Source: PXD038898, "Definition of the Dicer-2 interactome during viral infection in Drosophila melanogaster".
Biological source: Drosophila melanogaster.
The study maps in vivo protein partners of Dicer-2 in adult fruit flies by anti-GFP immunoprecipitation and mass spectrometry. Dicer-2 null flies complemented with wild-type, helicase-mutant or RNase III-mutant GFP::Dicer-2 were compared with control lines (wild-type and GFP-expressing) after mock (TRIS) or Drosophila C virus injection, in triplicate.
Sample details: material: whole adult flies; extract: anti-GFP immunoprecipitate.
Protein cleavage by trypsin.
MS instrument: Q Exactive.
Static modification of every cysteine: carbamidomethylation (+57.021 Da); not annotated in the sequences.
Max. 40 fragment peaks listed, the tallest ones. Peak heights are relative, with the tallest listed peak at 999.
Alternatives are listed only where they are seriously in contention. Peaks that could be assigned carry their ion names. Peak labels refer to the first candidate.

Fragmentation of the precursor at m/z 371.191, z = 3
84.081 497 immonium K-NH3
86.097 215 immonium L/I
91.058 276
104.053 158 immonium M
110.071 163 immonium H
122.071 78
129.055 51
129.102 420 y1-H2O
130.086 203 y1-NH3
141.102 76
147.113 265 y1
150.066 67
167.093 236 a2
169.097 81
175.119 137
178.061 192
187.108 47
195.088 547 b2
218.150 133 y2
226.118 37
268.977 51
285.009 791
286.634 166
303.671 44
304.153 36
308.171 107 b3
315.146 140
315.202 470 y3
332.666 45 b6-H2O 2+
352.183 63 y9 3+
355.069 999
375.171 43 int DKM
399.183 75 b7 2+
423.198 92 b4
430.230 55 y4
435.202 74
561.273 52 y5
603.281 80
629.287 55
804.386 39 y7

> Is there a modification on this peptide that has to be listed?
The answer is no.

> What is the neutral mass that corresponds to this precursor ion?
Multiplying (m/z − 1.00728) by 3 gives a neutral mass of 1110.551 Da.

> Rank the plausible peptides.
  GHLDKMDPAK, near certain